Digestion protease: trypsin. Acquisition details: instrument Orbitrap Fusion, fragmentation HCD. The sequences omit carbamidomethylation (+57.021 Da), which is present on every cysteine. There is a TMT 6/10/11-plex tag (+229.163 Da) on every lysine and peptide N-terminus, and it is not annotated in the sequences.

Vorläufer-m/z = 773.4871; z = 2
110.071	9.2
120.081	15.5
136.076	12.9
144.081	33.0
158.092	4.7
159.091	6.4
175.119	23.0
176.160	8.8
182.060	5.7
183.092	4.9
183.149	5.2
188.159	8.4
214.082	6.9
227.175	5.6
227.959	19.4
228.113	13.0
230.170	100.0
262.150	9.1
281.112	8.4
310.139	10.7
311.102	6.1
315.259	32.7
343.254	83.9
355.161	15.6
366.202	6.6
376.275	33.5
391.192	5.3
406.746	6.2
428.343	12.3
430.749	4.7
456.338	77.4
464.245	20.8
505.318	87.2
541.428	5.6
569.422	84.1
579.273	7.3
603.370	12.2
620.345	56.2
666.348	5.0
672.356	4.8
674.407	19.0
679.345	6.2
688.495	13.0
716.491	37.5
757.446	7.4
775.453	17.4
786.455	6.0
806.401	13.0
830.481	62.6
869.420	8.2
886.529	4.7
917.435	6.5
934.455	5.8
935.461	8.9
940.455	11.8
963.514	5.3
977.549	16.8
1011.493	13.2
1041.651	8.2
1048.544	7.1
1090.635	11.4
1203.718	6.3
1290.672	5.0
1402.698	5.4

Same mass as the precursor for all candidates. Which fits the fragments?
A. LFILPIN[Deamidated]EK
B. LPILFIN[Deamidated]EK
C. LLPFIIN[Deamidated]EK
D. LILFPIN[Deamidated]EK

Final answer: D, LILFPIN[Deamidated]EK. How many b and y ions does each candidate match? 8 for A, 6 for B, 8 for C and 12 for D.

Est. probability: 0.99
Fragment matches: 120.081 (immonium F), 227.175 (int. IL), 230.170 (intact tag), 315.259 (a(1)), 343.254 (b(1)), 376.275 (y(1)), 428.343 (a(2)), 456.338 (b(2)), 505.318 (y(2)), 541.428 (a(3)), 569.422 (b(3)), 620.345 (y(3)), 688.495 (a(4)), 716.491 (b(4)), 830.481 (y(5)), 977.549 (y(6)), 1041.651 (b(7)), 1090.635 (y(7)), 1203.718 (y(8))